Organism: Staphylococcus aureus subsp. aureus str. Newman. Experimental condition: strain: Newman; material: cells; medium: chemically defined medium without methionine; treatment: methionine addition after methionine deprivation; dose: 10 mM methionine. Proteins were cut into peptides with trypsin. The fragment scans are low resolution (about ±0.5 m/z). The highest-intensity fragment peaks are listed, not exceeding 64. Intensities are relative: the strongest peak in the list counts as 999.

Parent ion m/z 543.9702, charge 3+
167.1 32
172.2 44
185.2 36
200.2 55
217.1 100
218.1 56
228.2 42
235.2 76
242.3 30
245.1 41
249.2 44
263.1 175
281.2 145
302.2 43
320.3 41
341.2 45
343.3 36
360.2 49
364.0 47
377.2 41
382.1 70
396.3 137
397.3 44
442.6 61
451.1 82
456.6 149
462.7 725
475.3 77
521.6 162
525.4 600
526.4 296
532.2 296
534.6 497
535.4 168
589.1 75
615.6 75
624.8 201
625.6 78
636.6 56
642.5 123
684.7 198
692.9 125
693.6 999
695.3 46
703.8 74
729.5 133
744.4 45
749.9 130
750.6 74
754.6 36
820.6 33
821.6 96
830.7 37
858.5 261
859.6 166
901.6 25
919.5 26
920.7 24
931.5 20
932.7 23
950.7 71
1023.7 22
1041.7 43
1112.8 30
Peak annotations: 242.3 (y(2)); 341.2 (y(3)); 642.5 (y(6)); 1041.7 (y(10)); 521.6 (y(10)++); 624.8 (y(12)++); 693.6 (y(13)++); 462.7 (y(13)+++); 749.9 (y(14)++); 245.1 (b(2)); 382.1 (b(3)); 901.6 (b(8)); 451.1 (b(8)++); 684.7 (y(13)-H2O++); 217.1 (a(2)); 729.5 (y(7) or b(14)-H2O++)
What it could be:
  MIHK(+8)APNTSSTIVSK(+8) [0.99]
PTMs: a heavy SILAC label on K4 and a heavy SILAC label on K15
Chemical formula: C57[13C]12H120N16[15N]4O22S
Mass error: -0.2 ppm
Share of listed intensity explained: 39%
Bonds covered: 8 of 14
Protein match: Iron-sulfur cluster assembly SufBD family protein SAV0846 (SAV0846, Q99VF9)
Residues: 331-345
Measured neutral mass: 1628.889 Da